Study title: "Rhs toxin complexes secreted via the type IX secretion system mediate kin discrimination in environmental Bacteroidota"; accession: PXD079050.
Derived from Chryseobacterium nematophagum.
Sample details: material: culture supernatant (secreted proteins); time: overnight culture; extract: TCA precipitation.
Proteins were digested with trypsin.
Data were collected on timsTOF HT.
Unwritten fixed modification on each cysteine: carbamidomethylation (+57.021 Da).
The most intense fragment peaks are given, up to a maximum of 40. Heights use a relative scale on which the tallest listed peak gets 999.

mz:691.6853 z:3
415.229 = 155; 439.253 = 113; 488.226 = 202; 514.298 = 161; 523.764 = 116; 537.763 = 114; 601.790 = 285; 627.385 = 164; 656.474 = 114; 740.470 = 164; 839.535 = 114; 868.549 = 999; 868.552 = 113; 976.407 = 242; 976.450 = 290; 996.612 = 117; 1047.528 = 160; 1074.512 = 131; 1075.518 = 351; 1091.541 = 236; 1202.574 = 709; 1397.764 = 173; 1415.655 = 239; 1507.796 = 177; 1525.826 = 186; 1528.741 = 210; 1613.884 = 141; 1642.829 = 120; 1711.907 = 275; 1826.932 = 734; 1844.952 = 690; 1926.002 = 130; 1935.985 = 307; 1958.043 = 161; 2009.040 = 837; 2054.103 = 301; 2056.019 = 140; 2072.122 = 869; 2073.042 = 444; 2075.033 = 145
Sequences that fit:
1. M(ox)VDWQDGEEKVIIVGPNK (98%)
Theoretical neutral mass: 2072.0248 Da
Bonds covered: 10 of 17
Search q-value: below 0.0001
Residues the ladder does not order: D6-K10, G15-K18
Peak identities:
mz,ion
415.229,y4
514.298,y5
627.385,y6
740.470,y7
839.535,y8
1397.764,y13
1525.826,y14
1711.907,y15
1826.932,y16
1926.002,y17
2073.042,p
Probably co-isolated: LIACHHENVQPDILILGK/3 at m/z 690.71, with y6 656.474, y8 868.552, y9 996.612, b9 1074.512, b10 1202.574